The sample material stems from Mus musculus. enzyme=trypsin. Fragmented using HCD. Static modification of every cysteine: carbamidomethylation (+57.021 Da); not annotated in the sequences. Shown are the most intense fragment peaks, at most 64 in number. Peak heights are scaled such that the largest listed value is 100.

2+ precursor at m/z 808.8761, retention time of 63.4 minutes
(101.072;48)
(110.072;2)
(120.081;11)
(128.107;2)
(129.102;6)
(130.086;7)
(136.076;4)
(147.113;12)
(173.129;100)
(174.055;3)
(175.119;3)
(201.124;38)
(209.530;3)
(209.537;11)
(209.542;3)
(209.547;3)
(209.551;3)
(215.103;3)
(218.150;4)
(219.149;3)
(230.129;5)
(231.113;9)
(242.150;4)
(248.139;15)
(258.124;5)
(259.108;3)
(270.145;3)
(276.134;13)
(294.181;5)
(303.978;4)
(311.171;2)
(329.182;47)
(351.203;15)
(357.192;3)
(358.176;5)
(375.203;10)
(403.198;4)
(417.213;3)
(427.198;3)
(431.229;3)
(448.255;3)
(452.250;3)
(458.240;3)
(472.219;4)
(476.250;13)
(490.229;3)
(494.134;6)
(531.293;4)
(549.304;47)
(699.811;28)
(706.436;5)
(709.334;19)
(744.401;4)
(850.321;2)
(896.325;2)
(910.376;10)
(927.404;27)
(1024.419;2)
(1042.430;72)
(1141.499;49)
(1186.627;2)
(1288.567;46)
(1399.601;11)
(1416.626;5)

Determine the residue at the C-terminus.
K = lysine.

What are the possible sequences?
* SIQFVDW(+31.99)CPTGFK, probability 0.90

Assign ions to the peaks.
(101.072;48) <immonium Q>
(110.072;2) <?>
(120.081;11) <immonium F>
(128.107;2) <?>
(129.102;6) <y(1)-H2O>
(130.086;7) <y(1)-NH3>
(136.076;4) <?>
(147.113;12) <y(1)>
(173.129;100) <a(2)>
(174.055;3) <?>
(175.119;3) <?>
(201.124;38) <b(2)>
(209.530;3) <?>
(209.537;11) <?>
(209.542;3) <?>
(209.547;3) <?>
(209.551;3) <?>
(215.103;3) <int. VD>
(218.150;4) <?>
(219.149;3) <?>
(230.129;5) <?>
(231.113;9) <?>
(242.150;4) <int. IQ>
(248.139;15) <int. QF-CO>
(258.124;5) <?>
(259.108;3) <?>
(270.145;3) <?>
(276.134;13) <int. QF>
(294.181;5) <y(2)>
(303.978;4) <?>
(311.171;2) <b(3)-H2O>
(329.182;47) <b(3)>
(351.203;15) <y(3)>
(357.192;3) <?>
(358.176;5) <?>
(375.203;10) <int. QFV>
(403.198;4) <int. PTGF>
(417.213;3) <?>
(427.198;3) <?>
(431.229;3) <?>
(448.255;3) <a(4)>
(452.250;3) <y(4)>
(458.240;3) <b(4)-H2O>
(472.219;4) <?>
(476.250;13) <b(4)>
(490.229;3) <int. QFVD>
(494.134;6) <int. DW(+31.99)C>
(531.293;4) <y(5)-H2O>
(549.304;47) <y(5)>
(699.811;28) <y(11)-H2O(2+)>
(706.436;5) <?>
(709.334;19) <y(6)>
(744.401;4) <?>
(850.321;2) <?>
(896.325;2) <?>
(910.376;10) <y(7)-NH3>
(927.404;27) <y(7)>
(1024.419;2) <y(8)-H2O>
(1042.430;72) <y(8)>
(1141.499;49) <y(9)>
(1186.627;2) <?>
(1288.567;46) <y(10)>
(1399.601;11) <y(11)-NH3>
(1416.626;5) <y(11)>

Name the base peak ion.
The ion a(2) gives the peak at m/z 173.129; it corresponds to the first 2 residues (SI), charge 1+, minus CO.

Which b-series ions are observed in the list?
b2, b3 and b4.

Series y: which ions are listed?
y1, y2, y3, y4, y5, y6, y7, y8, y9, y10 and y11.